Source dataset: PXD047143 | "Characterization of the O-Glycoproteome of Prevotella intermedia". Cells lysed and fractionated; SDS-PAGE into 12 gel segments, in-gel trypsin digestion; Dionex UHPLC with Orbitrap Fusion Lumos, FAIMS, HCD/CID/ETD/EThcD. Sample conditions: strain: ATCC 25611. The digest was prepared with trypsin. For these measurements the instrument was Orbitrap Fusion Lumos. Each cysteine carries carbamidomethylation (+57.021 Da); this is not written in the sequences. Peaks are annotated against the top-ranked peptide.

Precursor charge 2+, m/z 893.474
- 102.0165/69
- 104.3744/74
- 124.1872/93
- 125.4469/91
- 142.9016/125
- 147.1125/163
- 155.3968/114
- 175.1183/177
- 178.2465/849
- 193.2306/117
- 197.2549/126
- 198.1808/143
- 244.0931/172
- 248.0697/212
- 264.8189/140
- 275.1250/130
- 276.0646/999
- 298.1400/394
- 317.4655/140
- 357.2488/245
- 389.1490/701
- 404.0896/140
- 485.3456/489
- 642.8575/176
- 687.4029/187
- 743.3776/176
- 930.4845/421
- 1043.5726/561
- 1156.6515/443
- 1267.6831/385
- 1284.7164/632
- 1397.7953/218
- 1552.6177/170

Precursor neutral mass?
The m/z less the proton mass (1.00728), all multiplied by 2, is 1784.933 Da.

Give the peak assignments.
147.1125: y1, 357.2488: y3, 485.3456: y4, 687.4029: y6, 930.4845: y8, 1043.5726: y9, 1156.6515: y10, 1284.7164: y11, 642.8575: y11^2, 1397.7953: y12, 276.0646: b2, 389.1490: b3, 743.3776: b6, 1267.6831: y11-17, 248.0697: a2, 244.0931: int(NE)

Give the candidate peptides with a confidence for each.
1. N(+0.98)CLLQLLNESDKPIK (99%)